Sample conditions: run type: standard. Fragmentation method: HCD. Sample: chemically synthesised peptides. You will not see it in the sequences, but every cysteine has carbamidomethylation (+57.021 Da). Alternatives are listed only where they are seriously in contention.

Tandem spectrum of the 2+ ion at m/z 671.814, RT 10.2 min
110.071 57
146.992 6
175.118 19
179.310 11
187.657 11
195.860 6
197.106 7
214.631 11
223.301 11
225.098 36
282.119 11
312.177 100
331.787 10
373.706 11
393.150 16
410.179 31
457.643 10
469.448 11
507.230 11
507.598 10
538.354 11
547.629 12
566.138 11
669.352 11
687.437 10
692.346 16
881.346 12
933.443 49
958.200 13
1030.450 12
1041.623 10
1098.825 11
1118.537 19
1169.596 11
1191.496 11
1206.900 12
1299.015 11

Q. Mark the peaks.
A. 175.118 y1, 312.177 y2, 692.346 y6, 933.443 y9, 1118.537 y11, 225.098 b2, 282.119 b3, 410.179 b4, 507.230 b5, 393.150 b4-NH3, 197.106 a2, 110.071 imm(H)

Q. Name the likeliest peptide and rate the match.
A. HSGQPGSPAPDHR (confidence 0.99)

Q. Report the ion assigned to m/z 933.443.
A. m/z: 933.443 | Ion: y9 | Description: the last 9 residues (PGSPAPDHR), charge 1+

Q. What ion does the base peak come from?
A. m/z 312.177: y2, the last 2 residues (HR), charge 1+.